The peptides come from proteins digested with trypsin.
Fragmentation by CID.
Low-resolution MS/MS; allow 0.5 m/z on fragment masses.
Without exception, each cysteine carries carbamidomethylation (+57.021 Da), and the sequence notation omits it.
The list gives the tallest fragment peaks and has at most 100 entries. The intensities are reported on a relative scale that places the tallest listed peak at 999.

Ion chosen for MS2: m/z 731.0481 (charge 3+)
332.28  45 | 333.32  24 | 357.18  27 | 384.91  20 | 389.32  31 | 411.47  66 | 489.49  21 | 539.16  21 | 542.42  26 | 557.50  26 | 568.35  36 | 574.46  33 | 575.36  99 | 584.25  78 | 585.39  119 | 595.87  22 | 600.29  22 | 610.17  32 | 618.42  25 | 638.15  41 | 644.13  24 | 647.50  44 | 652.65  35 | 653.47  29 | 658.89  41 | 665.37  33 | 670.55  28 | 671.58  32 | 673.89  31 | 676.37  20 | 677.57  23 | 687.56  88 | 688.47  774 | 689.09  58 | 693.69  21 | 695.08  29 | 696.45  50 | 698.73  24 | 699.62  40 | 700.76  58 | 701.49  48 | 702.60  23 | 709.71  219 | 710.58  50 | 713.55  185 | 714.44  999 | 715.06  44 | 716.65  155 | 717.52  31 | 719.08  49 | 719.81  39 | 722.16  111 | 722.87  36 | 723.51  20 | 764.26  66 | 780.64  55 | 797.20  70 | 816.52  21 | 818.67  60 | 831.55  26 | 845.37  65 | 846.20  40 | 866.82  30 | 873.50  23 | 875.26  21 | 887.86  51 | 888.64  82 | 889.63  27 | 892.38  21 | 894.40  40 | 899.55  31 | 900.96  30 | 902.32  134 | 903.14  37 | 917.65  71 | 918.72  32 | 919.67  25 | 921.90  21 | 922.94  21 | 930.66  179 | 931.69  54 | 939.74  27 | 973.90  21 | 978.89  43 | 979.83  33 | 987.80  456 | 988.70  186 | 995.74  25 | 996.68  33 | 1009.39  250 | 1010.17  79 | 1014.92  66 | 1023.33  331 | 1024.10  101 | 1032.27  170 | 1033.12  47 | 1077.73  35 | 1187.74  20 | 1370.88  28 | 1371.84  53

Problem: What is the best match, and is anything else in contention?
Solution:
1. SLLERGCTPLQDRYIGNAK - 99%

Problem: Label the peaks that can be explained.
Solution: 332.28 -> y3, 389.32 -> y4, 665.37 -> y6, 688.47 -> y12++, 816.52 -> b7, 902.32 -> b15++, 987.80 -> b17++, 1023.33 -> b18++, 930.66 -> b16++ or y16-H2O++

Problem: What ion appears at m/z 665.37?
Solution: Identity of m/z 665.37: y6 - the last 6 residues (YIGNAK), charge 1+.

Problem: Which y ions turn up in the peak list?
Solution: y3, y4, y6 and y12.

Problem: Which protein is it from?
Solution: Asparagine synthetase [glutamine-hydrolyzing] 1 (asnB, P54420), residues 410 to 428.